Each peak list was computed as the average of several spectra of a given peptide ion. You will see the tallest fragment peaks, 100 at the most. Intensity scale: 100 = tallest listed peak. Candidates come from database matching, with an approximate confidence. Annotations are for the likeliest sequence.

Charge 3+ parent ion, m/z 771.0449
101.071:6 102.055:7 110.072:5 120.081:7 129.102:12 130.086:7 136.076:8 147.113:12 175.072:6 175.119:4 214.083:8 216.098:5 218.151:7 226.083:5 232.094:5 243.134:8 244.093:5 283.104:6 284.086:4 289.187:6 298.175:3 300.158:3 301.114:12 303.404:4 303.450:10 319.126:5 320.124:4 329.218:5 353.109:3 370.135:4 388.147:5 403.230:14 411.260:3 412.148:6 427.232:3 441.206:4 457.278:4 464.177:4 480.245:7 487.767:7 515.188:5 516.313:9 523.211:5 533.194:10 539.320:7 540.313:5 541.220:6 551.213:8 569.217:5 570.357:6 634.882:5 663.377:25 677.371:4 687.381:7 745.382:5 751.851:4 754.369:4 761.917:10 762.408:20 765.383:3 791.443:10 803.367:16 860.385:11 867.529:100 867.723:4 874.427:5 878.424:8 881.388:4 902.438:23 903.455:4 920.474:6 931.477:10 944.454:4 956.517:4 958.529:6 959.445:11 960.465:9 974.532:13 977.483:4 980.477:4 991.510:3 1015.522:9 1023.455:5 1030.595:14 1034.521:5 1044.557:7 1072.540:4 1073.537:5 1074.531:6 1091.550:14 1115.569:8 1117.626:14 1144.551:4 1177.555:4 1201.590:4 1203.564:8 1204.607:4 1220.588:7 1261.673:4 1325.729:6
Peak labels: y1 +K 147.113 | y2 +A 218.151 | y3 +A 289.187 | y4 +N 403.230 | y5 +I 516.313 | y6 +F 663.377 | y7 +Q 791.443 | y8 +E 920.474 | y9 +N 1034.521 | b9 1091.550 | b10 +E 1220.588 | y1-H2O 129.102 | y1-NH3 130.086 | y8-NH3 903.455 | b8-H2O 960.465 | b9-H2O 1073.537 | b9-NH3 1074.531 | b10-NH3 1203.564 | b13-H2O^2 751.851 | a2 243.134 | precursor-NH3^3 765.383 | int. EGN-H2O 283.104 | int. LEG 300.158 | int. EGN 301.114 | imm. Q 101.071 | imm. E 102.055 | imm. H 110.072 | imm. F 120.081
ID: [Succinyl]-LGEHNIDVLEGNEQFINAAK (secure, 99%)
Modified residues: succinylation on the N-terminus
Formula: C100H155N27O36
Calculated mass: 2310.1128 Da

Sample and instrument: organism=Escherichia coli. The spectra were recorded with HCD fragmentation.